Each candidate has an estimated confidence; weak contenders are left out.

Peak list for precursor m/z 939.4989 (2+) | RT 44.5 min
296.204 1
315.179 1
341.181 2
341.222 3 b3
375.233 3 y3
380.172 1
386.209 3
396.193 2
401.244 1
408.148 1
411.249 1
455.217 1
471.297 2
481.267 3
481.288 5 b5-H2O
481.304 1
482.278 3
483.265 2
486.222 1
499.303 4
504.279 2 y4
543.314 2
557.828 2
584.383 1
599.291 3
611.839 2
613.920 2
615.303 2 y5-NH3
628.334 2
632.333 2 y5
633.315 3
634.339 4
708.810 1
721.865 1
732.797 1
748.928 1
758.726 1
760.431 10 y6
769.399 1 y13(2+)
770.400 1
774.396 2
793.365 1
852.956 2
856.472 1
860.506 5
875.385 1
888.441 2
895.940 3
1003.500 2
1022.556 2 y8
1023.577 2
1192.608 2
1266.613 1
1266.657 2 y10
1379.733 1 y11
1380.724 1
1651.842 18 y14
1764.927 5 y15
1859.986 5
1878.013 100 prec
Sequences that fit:
1. LINSAIEDYVKQEDLK, 90%
Modified residues: none; Monoisotopic mass: 1876.9782 Da; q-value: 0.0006; Order not fixed by the main ion series: S4-A5, E7-D8, Y9-V10, D14-K16

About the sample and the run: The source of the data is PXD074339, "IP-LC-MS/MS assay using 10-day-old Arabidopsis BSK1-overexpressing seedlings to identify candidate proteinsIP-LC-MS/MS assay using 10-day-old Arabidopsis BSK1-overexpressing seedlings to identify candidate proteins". Organism(s): Arabidopsis thaliana. The sample: material: seedlings; time: 10 days; extract: anti-GFP immunoprecipitation. Protease for the digest: trypsin. The instrument in this experiment was timsTOF Pro; ions were fragmented by CID.